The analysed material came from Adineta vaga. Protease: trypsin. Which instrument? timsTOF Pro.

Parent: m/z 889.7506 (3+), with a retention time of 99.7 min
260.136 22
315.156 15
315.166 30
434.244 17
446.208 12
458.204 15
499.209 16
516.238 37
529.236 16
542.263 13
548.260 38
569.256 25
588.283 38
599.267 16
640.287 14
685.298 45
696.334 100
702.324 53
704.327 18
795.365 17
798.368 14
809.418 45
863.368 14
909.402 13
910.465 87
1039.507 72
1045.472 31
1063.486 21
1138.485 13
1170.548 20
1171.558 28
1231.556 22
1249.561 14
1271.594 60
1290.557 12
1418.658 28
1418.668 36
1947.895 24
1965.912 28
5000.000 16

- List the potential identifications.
  SLNMAANPYTWFTMETLFDTWK
Confidence: 99%

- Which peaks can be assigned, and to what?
  696.33,y5
910.47,y7
1039.51,y8
1271.59,y10
702.32,b7
685.30,b7-17
809.42,y6
588.28,b6
1418.67,y11
1045.47,b10-18
315.17,b3
1171.56,y9 iso1
1965.91,y15
1947.90,y15-18
1231.56,b11-18
1063.49,b10
1170.55,y9
434.24,y3
1249.56,b11
446.21,b4

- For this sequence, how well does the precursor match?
  From the calculated m/z, 889.7468, an error of +4.3 ppm follows.

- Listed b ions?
  b3, b4, b6, b7, b10 and b11.

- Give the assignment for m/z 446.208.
  Ion b4 is the peak at m/z 446.208: the first 4 residues (SLNM), charge 1+.